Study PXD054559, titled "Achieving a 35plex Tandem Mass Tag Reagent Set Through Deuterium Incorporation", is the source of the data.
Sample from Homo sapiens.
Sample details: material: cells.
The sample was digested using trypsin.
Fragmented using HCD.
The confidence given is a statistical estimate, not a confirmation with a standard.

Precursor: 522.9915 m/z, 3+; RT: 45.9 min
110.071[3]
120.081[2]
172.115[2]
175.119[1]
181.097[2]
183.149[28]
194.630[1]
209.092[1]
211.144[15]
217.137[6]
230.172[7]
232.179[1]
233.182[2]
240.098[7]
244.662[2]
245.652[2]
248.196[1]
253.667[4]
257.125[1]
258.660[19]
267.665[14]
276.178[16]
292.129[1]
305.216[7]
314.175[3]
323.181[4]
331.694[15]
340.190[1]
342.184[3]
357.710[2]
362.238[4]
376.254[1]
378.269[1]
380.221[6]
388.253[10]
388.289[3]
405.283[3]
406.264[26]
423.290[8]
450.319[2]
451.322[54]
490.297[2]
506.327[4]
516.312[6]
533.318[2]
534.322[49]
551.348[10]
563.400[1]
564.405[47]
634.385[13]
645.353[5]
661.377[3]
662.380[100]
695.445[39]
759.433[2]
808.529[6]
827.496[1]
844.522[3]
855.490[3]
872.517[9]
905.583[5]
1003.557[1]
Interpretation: [TMTpro]-TQQPLMLK[TMTpro]
Estimated confidence: 0.99
Theoretical neutral mass: 1565.9460 Da | Error: +4.2 ppm | Bond coverage: 7 of 7 | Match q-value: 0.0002 | From protein: Tubulin-specific chaperone E (TBCE, Q15813) | Protein positions: 435-442 | Precursor neutral mass: 1565.953 Da
Fragment annotation:
internal PL-CO	183.149
internal PL	211.144
internal QQ	257.125
whole tag	305.216
internal PLM	342.184
a1+	378.269
b1+	406.264
y1+	451.322
a2+	506.327
b2-H2O+	516.312
b2+	534.322
y2+	564.405
a3+	634.385
b3-NH3+	645.353
b3+	662.380
y3+	695.445
b4+	759.433
y4+	808.529
a5+	844.522
b5-NH3+	855.490
b5+	872.517
y5+	905.583
b6+	1003.557